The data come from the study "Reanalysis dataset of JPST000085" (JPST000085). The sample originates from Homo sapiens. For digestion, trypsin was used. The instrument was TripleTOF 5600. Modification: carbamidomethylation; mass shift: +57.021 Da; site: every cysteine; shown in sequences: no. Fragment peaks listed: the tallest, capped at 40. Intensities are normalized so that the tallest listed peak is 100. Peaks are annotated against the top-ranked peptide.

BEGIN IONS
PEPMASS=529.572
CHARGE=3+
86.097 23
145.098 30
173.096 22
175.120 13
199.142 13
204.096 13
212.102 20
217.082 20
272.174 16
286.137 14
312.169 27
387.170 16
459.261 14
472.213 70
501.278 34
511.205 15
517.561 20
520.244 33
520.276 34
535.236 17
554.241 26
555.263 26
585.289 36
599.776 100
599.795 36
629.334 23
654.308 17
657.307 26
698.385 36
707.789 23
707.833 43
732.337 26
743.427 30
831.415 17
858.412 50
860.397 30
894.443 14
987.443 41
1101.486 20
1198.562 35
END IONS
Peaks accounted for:
175.120 → y1 +R
472.213 → y3 +CH
585.289 → y4 +I
698.385 → y5 +L
858.412 → y6 +C
987.443 → y7 +E
1101.486 → y8 +N
1198.562 → y9 +P
599.776 → y9(2+)
145.098 → a2
212.102 → internal PN
217.082 → internal TD
86.097 → immonium L/I
What it could be:
#1 ATTDPNECLICHR (99%)
Modifications: only the fixed ones; Calculated monoisotopic mass: 1585.6977 Da; Bonds covered: 8 of 12; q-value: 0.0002; Protein match: Sal-like protein 4 (SALL4, Q9UJQ4); Residues: 561-573; Taxon: Homo sapiens; Observed mass: 1585.694 Da